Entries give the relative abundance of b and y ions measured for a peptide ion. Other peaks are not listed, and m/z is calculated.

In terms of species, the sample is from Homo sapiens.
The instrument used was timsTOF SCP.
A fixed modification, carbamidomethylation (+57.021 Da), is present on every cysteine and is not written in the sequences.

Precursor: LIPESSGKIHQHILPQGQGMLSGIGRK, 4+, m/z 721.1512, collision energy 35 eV
BEGIN PEAKS
mz 360.2354 abund 6069 y(3)
mz 530.3409 abund 7754 y(5)
mz 552.3032 abund 2472 y(11)^2
mz 617.3729 abund 10000 y(6)
mz 664.3595 abund 8540 b(12)^2
mz 664.8588 abund 7417 y(13)^2
mz 730.4570 abund 6406 y(7)
mz 777.4435 abund 5732 b(14)^2
mz 861.4975 abund 6743 y(8)
mz 918.5099 abund 6743 b(17)^2
mz 918.5189 abund 6182 y(9)
mz 1103.5990 abund 3147 y(11)
END PEAKS

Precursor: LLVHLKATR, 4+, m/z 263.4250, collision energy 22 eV
BEGIN PEAKS
mz 347.2037 abund 10000 y(3)
mz 363.2245 abund 8906 y(6)^2
mz 475.2987 abund 5273 y(4)
mz 588.3828 abund 9590 y(5)
mz 725.4417 abund 3562 y(6)
END PEAKS

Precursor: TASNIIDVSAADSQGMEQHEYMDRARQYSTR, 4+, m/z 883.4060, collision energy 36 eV
BEGIN PEAKS
mz 374.1670 abund 10000 b(4)
mz 487.2511 abund 7383 b(5)
mz 519.2836 abund 5234 y(8)^2
mz 600.3351 abund 7197 b(6)
mz 654.3206 abund 2056 y(5)
mz 814.4305 abund 934 b(8)
mz 978.4418 abund 5327 b(19)^2
END PEAKS

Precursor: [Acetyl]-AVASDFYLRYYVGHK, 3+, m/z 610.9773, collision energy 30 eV
BEGIN PEAKS
mz 213.1234 abund 4810 b(2)
mz 284.1605 abund 4275 b(3)
mz 284.1717 abund 3665 y(2)
mz 341.1932 abund 4656 y(3)
mz 440.2616 abund 2976 y(4)
mz 461.7483 abund 3511 y(7)^2
mz 614.8035 abund 5571 b(10)^2
mz 673.3562 abund 3894 y(10)^2
mz 730.8697 abund 3511 y(11)^2
mz 766.3882 abund 6338 y(6)
mz 774.3801 abund 5498 b(13)^2
mz 774.3857 abund 5342 y(12)^2
mz 809.9042 abund 10000 y(13)^2
mz 859.4385 abund 3665 y(14)^2
END PEAKS

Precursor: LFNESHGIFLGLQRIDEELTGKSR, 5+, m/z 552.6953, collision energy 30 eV
BEGIN PEAKS
mz 390.2459 abund 4644 y(3)
mz 447.2674 abund 5596 y(4)
mz 548.3151 abund 9404 y(5)
mz 574.3013 abund 6665 y(10)^2
mz 661.3992 abund 3333 y(6)
mz 801.4339 abund 4404 y(14)^2
mz 857.9760 abund 8569 y(15)^2
mz 920.9888 abund 10000 b(16)^2
END PEAKS

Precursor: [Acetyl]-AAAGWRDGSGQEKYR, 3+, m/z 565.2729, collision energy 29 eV
BEGIN PEAKS
mz 256.1292 abund 3533 b(3)
mz 313.1506 abund 3792 b(4)
mz 338.1823 abund 2937 y(2)
mz 390.7036 abund 3606 y(6)^2
mz 462.7303 abund 3271 y(8)^2
mz 466.2773 abund 1970 y(3)
mz 499.2299 abund 2305 b(5)
mz 520.2438 abund 2081 y(9)^2
mz 595.3198 abund 4126 y(4)
mz 598.2944 abund 2230 y(10)^2
mz 655.3311 abund 3569 b(6)
mz 691.3340 abund 2676 y(11)^2
mz 719.8447 abund 10000 y(12)^2
mz 723.3784 abund 409 y(5)
mz 755.3633 abund 6655 y(13)^2
mz 770.3580 abund 1301 b(7)
mz 780.3999 abund 1672 y(6)
mz 790.8818 abund 4685 y(14)^2
mz 914.4115 abund 2527 b(9)
mz 924.4534 abund 1376 y(8)
mz 971.4330 abund 446 b(10)
END PEAKS

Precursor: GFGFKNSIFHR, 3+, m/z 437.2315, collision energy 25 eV
BEGIN PEAKS
mz 262.1186 abund 9331 b(3)
mz 269.1446 abund 3523 b(5)^2
mz 330.1848 abund 5430 y(5)^2
mz 369.6821 abund 5239 b(7)^2
mz 451.2538 abund 6855 y(7)^2
mz 459.2463 abund 10000 y(3)
mz 553.2987 abund 8950 y(9)^2
mz 572.3303 abund 6855 y(4)
mz 651.3250 abund 5620 b(6)
mz 659.3624 abund 5049 y(5)
mz 738.3569 abund 4951 b(7)
mz 773.4053 abund 8857 y(6)
mz 901.5002 abund 3999 y(7)
END PEAKS

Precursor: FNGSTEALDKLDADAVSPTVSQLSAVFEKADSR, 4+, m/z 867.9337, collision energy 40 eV
BEGIN PEAKS
mz 262.1186 abund 3730 b(2)
mz 262.1510 abund 4602 y(2)
mz 319.1401 abund 714 b(3)
mz 377.1779 abund 5078 y(3)
mz 406.1721 abund 1587 b(4)
mz 426.7141 abund 3967 y(7)^2
mz 448.2150 abund 10000 y(4)
mz 476.2484 abund 3730 y(8)^2
mz 507.2198 abund 4841 b(5)
mz 532.2563 abund 6509 b(10)^2
mz 555.2829 abund 7065 y(10)^2
mz 576.3100 abund 1666 y(5)
mz 611.8250 abund 5000 y(11)^2
mz 636.2624 abund 3809 b(6)
mz 646.3119 abund 7461 b(12)^2
mz 705.3526 abund 3413 y(6)
mz 707.2995 abund 4761 b(7)
mz 719.3702 abund 6982 y(13)^2
mz 739.3439 abund 2539 b(14)^2
mz 768.9045 abund 3889 y(14)^2
mz 774.8625 abund 4048 b(15)^2
mz 819.4283 abund 5479 y(15)^2
mz 824.3967 abund 5796 b(16)^2
mz 852.4210 abund 3254 y(7)
mz 867.9127 abund 5557 b(17)^2
mz 867.9547 abund 3889 y(16)^2
mz 911.4707 abund 4048 y(17)^2
mz 935.4105 abund 714 b(9)
mz 951.4894 abund 3333 y(8)
mz 1016.4971 abund 3413 b(20)^2
mz 1054.0370 abund 4207 y(20)^2
mz 1063.5055 abund 3015 b(10)
mz 1109.5586 abund 1428 y(10)
mz 1222.6426 abund 2539 y(11)
END PEAKS

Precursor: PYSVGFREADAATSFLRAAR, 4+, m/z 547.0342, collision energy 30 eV
BEGIN PEAKS
mz 317.1932 abund 2988 y(3)
mz 404.2110 abund 3562 b(7)^2
mz 461.2669 abund 6206 y(8)^2
mz 468.7323 abund 4941 b(8)^2
mz 496.7854 abund 7471 y(9)^2
mz 532.3040 abund 10000 y(10)^2
mz 589.8174 abund 4941 y(11)^2
mz 625.3360 abund 2988 y(12)^2
mz 683.3253 abund 9312 b(13)^2
mz 689.8573 abund 6206 y(13)^2
mz 733.4468 abund 7471 y(6)
mz 820.4788 abund 7588 y(7)
END PEAKS

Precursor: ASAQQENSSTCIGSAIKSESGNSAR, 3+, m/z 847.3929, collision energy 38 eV
BEGIN PEAKS
mz 358.1721 abund 4146 b(4)
mz 468.2307 abund 5425 y(9)^2
mz 486.2307 abund 6035 b(5)
mz 560.2913 abund 2866 y(11)^2
mz 591.2845 abund 3293 y(6)
mz 603.8073 abund 5732 y(12)^2
mz 615.2733 abund 2561 b(6)
mz 632.3180 abund 10000 y(13)^2
mz 688.8600 abund 2805 y(14)^2
mz 720.3271 abund 1586 y(7)
mz 729.3162 abund 5547 b(7)
mz 768.8754 abund 3599 y(15)^2
mz 807.3591 abund 5122 y(8)
mz 816.3483 abund 2073 b(8)
mz 819.3992 abund 4023 y(16)^2
mz 862.9152 abund 3660 y(17)^2
mz 867.4098 abund 3538 b(17)^2
mz 906.4313 abund 3660 y(18)^2
mz 935.4541 abund 3962 y(9)
mz 963.4527 abund 2805 y(19)^2
mz 1004.4279 abund 3779 b(10)
mz 1018.9631 abund 3660 b(20)^2
mz 1027.9740 abund 2866 y(20)^2
mz 1048.5382 abund 732 y(10)
mz 1092.0033 abund 4939 y(21)^2
mz 1156.0326 abund 1830 y(22)^2
mz 1183.5299 abund 2744 b(24)^2
mz 1191.5511 abund 1219 y(23)^2
mz 1263.6288 abund 1097 y(13)
END PEAKS

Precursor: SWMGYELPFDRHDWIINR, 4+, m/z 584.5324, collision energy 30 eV
BEGIN PEAKS
mz 274.1186 abund 2991 b(2)
mz 289.1619 abund 2937 y(2)
mz 402.2459 abund 4331 y(3)
mz 462.1806 abund 2578 b(4)
mz 477.2512 abund 3557 y(7)^2
mz 515.3300 abund 3608 y(4)
mz 555.3018 abund 3196 y(8)^2
mz 612.8152 abund 2937 y(9)^2
mz 686.3495 abund 4485 y(10)^2
mz 701.4093 abund 1134 y(5)
mz 734.8759 abund 10000 y(11)^2
mz 754.2865 abund 2732 b(6)
mz 791.4178 abund 2423 y(12)^2
mz 816.4363 abund 2371 y(6)
mz 817.8564 abund 4124 b(13)^2
mz 855.9391 abund 3247 y(13)^2
mz 937.4708 abund 1237 y(14)^2
mz 953.4952 abund 1237 y(7)
mz 965.9816 abund 2166 y(15)^2
END PEAKS

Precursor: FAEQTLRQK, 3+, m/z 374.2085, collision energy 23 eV
BEGIN PEAKS
mz 275.1714 abund 5557 y(2)
mz 431.2725 abund 3796 y(3)
mz 451.7563 abund 10000 y(7)^2
mz 487.2749 abund 6758 y(8)^2
mz 487.7563 abund 5093 b(8)^2
mz 544.3566 abund 3611 y(4)
mz 645.4042 abund 6387 y(5)
mz 773.4628 abund 2778 y(6)
END PEAKS